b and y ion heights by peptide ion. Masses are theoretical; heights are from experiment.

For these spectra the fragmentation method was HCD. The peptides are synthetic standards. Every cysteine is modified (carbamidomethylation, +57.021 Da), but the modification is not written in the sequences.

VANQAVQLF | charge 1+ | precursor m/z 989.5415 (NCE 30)
166.086 18 y(1)
285.156 29 b(3)
413.214 43 b(4)
484.251 100 b(5)
583.320 46 b(6)
711.378 24 b(7)
824.462 25 b(8)

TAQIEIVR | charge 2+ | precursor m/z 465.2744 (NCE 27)
173.092 47 b(2)
175.119 38 y(1)
274.187 21 y(2)
301.151 31 b(3)
379.232 18 y(6)^2
387.271 16 y(3)
414.235 3 b(4)
414.751 4 y(7)^2
516.314 72 y(4)
543.277 3 b(5)
629.398 100 y(5)
757.457 90 y(6)
828.494 9 y(7)

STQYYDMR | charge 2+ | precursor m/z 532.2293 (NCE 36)
175.119 14 y(1)
189.087 9 b(2)
306.159 100 y(2)
317.146 2 b(3)
421.186 15 y(3)
584.250 25 y(4)
747.313 44 y(5)
875.372 20 y(6)

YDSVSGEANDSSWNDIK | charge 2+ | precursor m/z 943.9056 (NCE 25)
147.113 18 y(1)
260.197 20 y(2)
279.098 25 b(2)
366.130 51 b(3)
375.224 13 y(3)
465.198 11 b(4)
489.267 21 y(4)
552.230 11 b(5)
609.251 3 b(6)
675.346 16 y(5)
711.810 11 y(13)^2
738.294 11 b(7)
761.344 8 y(14)^2
762.378 18 y(6)
804.860 15 y(15)^2
809.331 7 b(8)
849.410 26 y(7)
862.374 2 y(16)^2
923.374 5 b(9)
964.437 25 y(8)
1038.401 7 b(10)
1078.480 43 y(9)
1125.433 3 b(11)
1149.517 57 y(10)
1278.560 15 y(11)
1335.581 56 y(12)
1422.613 100 y(13)
1521.682 5 y(14)
1608.714 5 y(15)
1627.614 5 b(15)

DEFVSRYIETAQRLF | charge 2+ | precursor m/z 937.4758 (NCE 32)
166.086 2 y(1)
245.077 19 b(2)
279.170 5 y(2)
392.145 22 b(3)
435.271 4 y(3)
491.214 5 b(4)
563.330 3 y(4)
578.246 2 b(5)
634.367 4 y(5)
648.857 3 y(10)^2
692.373 4 y(11)^2
734.347 6 b(6)
735.415 18 y(6)
741.907 6 y(12)^2
798.394 41 b(13)^2
815.441 36 y(13)^2
854.936 13 b(14)^2
864.457 28 y(7)
879.962 100 y(14)^2
897.410 4 b(7)
977.541 10 y(8)
1010.494 6 b(8)
1139.537 15 b(9)
1140.605 17 y(9)
1240.584 3 b(10)
1311.622 6 b(11)
1439.680 2 b(12)

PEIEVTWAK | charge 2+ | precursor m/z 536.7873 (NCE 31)
147.113 17 y(1)
218.150 18 y(2)
227.103 100 b(2)
340.187 18 b(3)
404.229 22 y(3)
469.229 15 b(4)
505.277 27 y(4)
568.298 7 b(5)
604.345 27 y(5)
669.345 7 b(6)
733.388 48 y(6)
846.472 93 y(7)
975.515 53 y(8)

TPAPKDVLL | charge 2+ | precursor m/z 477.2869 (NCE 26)
132.102 72 y(1)
199.108 36 b(2)
245.186 32 y(2)
270.145 28 b(3)
342.718 3 y(6)^2
355.198 17 b(7)^2
367.198 1 b(4)
378.237 4 y(7)^2
411.740 40 b(8)^2
426.763 82 y(8)^2
495.293 3 b(5)
587.376 3 y(5)
610.320 10 b(6)
684.429 64 y(6)
709.388 100 b(7)
755.466 37 y(7)
822.472 92 b(8)
852.519 9 y(8)

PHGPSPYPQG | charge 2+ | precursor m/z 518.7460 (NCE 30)
204.098 7 y(2)
235.119 8 b(2)
287.143 9 b(6)^2
292.140 3 b(3)
301.151 87 y(3)
368.674 7 b(7)^2
417.201 8 b(8)^2
464.214 2 y(4)
476.225 10 b(5)
481.230 6 b(9)^2
561.267 3 y(5)
573.278 3 b(6)
736.341 100 b(7)
833.394 1 b(8)

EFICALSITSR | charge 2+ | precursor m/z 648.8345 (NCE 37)
175.119 17 y(1)
262.151 7 y(2)
277.118 46 b(2)
363.199 15 y(3)
390.202 5 b(3)
476.283 14 y(4)
550.233 1 b(4)
563.315 58 y(5)
676.399 52 y(6)
747.436 65 y(7)
907.467 100 y(8)
1020.551 28 y(9)

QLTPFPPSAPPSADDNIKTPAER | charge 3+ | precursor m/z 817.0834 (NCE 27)
242.150 19 b(2)
343.198 19 b(3)
472.251 4 y(4)
522.278 4 y(9)^2
573.299 4 y(5)
587.319 6 b(5)
701.394 2 y(6)
755.878 21 y(14)^2
791.397 4 y(15)^2
883.439 13 y(17)^2
931.966 100 y(18)^2
1005.500 4 y(19)^2
1054.026 28 y(20)^2
1104.550 9 y(21)^2
1510.750 4 y(14)

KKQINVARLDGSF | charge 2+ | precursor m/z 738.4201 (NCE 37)
166.086 18 y(1)
253.118 8 y(2)
257.197 33 b(2)
385.256 17 b(3)
498.340 6 b(4)
583.854 13 b(10)^2
612.365 4 b(11)^2
655.881 6 b(12)^2
674.373 16 y(12)^2
694.352 11 y(6)
765.389 30 y(7)
864.457 21 y(8)
978.500 86 y(9)
1091.584 82 y(10)
1219.643 100 y(11)
1347.738 25 y(12)